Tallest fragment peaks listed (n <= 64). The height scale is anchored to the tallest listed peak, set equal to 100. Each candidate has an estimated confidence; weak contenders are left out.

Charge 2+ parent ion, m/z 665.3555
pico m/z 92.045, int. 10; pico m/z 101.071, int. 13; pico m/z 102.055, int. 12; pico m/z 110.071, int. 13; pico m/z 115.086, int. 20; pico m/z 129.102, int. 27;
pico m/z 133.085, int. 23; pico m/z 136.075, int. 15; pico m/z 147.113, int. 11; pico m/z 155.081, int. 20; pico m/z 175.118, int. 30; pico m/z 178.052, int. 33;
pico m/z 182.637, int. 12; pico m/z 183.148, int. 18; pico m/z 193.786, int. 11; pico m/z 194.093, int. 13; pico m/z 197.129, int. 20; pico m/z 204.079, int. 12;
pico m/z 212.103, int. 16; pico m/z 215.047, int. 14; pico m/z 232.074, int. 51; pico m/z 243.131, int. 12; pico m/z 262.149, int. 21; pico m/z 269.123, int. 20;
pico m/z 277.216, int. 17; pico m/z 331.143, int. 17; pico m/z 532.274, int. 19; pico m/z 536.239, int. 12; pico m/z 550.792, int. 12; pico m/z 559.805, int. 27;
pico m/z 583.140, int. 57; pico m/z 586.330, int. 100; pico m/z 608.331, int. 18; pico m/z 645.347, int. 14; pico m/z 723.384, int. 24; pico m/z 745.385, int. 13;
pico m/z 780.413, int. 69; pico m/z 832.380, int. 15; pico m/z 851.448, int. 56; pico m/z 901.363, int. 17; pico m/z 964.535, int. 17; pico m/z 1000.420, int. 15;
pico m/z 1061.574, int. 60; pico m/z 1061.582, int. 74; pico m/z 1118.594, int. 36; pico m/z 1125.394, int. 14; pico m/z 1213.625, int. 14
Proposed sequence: GGPGPLAGHPQVSR [firm]
PTMs: none; Error: +1.1 ppm; Backbone bonds with an ion: 10 of 13; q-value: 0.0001; Taxon: Rattus norvegicus; Precursor neutral mass: 1328.696 Da
Marked peaks:
mz,ion
175.118,y1+
262.149,y2+
586.330,y5+
723.384,y6+
780.413,y7+
851.448,y8+
964.535,y9+
1061.582,y10+
1118.594,y11+
559.805,y11++
608.331,y12++
212.103,b3+
269.123,b4+
550.792,y11-H2O++
194.093,b3-H2O+
155.081,internal GP
101.071,imm Q
110.071,imm H

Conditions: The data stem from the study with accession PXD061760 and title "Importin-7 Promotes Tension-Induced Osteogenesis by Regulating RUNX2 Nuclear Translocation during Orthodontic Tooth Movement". Species sampled: Rattus norvegicus. Conditions of this sample: material: bone marrow mesenchymal stem cells (lysate); pull-down: anti-IPO7 antibody; extract: immunoprecipitate. The peptides come from proteins digested with trypsin. Instrument | Q Exactive. Note that fragments of known charge are reported as if singly charged.